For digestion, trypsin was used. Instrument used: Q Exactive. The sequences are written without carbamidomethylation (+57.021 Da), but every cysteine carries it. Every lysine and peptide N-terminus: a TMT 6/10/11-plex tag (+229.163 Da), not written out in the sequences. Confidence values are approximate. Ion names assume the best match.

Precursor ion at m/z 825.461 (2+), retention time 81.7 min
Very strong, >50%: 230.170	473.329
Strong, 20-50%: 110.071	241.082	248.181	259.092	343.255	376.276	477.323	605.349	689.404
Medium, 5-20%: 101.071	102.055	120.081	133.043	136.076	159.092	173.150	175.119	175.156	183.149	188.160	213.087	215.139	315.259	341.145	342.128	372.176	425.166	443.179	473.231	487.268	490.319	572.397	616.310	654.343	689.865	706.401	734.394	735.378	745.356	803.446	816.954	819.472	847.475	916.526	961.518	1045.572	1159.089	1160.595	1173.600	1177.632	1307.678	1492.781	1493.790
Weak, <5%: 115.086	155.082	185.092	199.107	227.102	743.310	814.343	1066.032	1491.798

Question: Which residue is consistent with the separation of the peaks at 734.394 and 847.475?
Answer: Here the gap is 113.081, a match for leucine or isoleucine (L/I) with its residue mass of 113.084.

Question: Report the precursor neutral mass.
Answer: 1648.907 Da = 2 × (m/z − 1.00728).

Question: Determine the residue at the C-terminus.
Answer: Lysine, written K.

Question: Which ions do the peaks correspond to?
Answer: 376.28 y1+, 477.32 y2+, 689.40 y4+, 803.45 y5+, 916.53 y6+, 1045.57 y7+, 1160.60 y8+, 1307.68 y9+, 654.34 y9++, 343.26 b1+, 490.32 b2+, 605.35 b3+, 734.39 b4+, 847.48 b5+, 961.52 b6+, 1173.60 b8+, 315.26 a1+, 706.40 a4+, 816.95 prec-NH3++, 102.06 imm E, 120.08 imm F, 230.17 cleaved tag

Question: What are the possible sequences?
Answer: LFDEINPDTK (prob. 99%)

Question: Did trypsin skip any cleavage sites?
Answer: Missed sites: 0.